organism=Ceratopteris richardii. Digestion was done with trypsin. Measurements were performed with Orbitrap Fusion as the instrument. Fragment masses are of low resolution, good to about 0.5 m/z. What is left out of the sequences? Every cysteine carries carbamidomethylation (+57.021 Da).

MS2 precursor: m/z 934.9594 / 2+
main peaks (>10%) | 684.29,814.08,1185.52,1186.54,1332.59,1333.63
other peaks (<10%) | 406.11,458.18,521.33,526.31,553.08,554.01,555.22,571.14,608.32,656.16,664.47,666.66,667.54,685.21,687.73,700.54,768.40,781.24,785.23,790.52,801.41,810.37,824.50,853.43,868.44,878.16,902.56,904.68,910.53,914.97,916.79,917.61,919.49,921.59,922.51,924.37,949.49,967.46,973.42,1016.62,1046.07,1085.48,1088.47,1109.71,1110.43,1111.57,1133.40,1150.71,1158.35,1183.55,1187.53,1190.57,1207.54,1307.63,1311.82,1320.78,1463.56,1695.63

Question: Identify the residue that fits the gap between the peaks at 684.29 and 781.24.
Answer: Between the peaks lies a gap of 96.95, matching proline (P), for which the residue mass is 97.05.

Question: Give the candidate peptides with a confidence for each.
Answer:
  IEYMFPDASEVEALVR, probability 0.99

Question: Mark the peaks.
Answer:
406.11 → b3
458.18 → y4
656.16 → a5
684.29 → b5
685.21 → b5+i
781.24 → b6
814.08 → y14²⁺
902.56 → y8
967.46 → b8
973.42 → y9
1088.47 → y10
1183.55 → b10
1185.52 → y11
1186.54 → y11+i
1332.59 → y12
1333.63 → y12+i
1463.56 → y13

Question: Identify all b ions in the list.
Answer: b3, b5, b6, b8 and b10.

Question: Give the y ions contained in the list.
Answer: y4, y8, y9, y10, y11, y12, y13 and y14.

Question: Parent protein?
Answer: Adenosine 5'-phosphosulfate reductase (KP509_32G028100, Q6PMM2), residues 164 to 179.